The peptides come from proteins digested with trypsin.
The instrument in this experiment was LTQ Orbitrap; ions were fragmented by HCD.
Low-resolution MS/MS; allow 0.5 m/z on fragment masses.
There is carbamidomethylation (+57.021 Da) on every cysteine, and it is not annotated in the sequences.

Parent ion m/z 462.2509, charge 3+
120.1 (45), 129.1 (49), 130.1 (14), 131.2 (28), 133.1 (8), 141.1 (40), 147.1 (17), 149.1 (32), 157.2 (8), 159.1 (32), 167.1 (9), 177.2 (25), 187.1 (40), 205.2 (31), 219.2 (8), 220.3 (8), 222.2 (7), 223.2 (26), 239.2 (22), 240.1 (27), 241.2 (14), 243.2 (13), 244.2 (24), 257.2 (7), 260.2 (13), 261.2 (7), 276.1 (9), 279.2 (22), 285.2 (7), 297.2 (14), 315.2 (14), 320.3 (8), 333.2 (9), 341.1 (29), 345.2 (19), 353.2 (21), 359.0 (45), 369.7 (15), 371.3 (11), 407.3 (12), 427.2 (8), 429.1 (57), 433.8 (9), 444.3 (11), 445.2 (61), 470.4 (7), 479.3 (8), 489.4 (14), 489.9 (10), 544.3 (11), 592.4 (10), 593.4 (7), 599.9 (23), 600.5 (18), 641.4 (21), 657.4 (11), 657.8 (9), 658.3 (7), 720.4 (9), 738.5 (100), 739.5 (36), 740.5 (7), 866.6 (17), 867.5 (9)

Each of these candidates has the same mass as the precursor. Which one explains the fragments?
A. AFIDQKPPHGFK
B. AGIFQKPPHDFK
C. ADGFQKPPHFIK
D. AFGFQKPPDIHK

C - ADGFQKPPHFIK. Match counts for b and y ions: 4 for A, 6 for B, 14 for C and 5 for D.

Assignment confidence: 99%
Explained peaks:
  120.1 immonium F
  129.1 y1-18
  147.1 y1
  159.1 a2
  187.1 b2
  243.2 y2-17
  244.2 b3
  260.2 y2
  369.7 y6(2+)
  407.3 y3
  433.8 y7(2+)
  489.9 b9(2+)
  544.3 y4
  599.9 y10(2+)
  641.4 y5
  657.4 y11(2+)
  738.5 y6
  739.5 y6+i
  866.6 y7
  867.5 y7+i